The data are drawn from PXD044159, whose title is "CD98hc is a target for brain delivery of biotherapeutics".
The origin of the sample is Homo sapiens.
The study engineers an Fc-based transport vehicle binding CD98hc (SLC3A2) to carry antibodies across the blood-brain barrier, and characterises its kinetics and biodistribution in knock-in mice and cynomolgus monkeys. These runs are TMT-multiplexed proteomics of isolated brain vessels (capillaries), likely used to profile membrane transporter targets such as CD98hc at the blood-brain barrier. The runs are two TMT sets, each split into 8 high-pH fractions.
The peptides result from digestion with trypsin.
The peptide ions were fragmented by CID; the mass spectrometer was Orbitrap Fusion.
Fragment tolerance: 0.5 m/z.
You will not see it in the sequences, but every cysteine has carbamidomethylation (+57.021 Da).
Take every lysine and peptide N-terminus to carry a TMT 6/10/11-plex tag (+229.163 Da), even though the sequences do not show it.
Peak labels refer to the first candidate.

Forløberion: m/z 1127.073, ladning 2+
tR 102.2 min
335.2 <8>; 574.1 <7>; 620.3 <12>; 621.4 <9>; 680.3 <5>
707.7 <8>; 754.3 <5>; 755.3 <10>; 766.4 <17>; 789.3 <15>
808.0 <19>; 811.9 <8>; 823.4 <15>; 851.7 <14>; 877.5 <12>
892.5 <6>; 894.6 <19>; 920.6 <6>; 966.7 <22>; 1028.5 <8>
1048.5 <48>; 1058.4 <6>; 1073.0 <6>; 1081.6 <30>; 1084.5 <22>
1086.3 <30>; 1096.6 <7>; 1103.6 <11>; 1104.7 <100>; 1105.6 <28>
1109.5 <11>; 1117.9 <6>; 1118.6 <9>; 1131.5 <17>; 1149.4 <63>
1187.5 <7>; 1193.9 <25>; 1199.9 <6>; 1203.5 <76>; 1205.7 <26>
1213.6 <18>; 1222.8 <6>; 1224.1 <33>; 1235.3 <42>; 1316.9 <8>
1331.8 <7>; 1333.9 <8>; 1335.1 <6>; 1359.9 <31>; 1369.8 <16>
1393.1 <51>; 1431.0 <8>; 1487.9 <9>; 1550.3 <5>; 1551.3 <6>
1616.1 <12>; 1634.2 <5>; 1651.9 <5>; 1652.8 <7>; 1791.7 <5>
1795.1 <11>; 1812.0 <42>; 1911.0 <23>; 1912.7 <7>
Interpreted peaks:
- 766.4: y6
- 823.4: y7
- 894.6: y8
- 1104.7: y10
- 1205.7: y11
- 1333.9: y12
- 1651.9: y15
- 1812.0: y16
- 1911.0: y17
- 920.6: b6
- 1048.5: b7
- 1149.4: b8
- 1359.9: b10
- 1431.0: b11
- 1487.9: b12
- 1616.1: b13
- 620.3: y5-18
- 877.5: y8-17
- 1187.5: y11-18
- 1131.5: b8-18
- 892.5: a6
- 1331.8: a10
- 1105.6: y10 M+1
- 1335.1: y12 M+1
Likeliest peptide: LVCTGCQTPLAGQQFTSR, firm, 99%
Elemental formula: C92[13C]4H158N27[15N]O30S2; Theoretical neutral mass: 2252.1245 Da; Cleavages seen: 10 of 17; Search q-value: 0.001; Peptide ends: one end was not made by the enzyme; Order not fixed by the main ion series: T4-C6, P9-L10, Q14-R18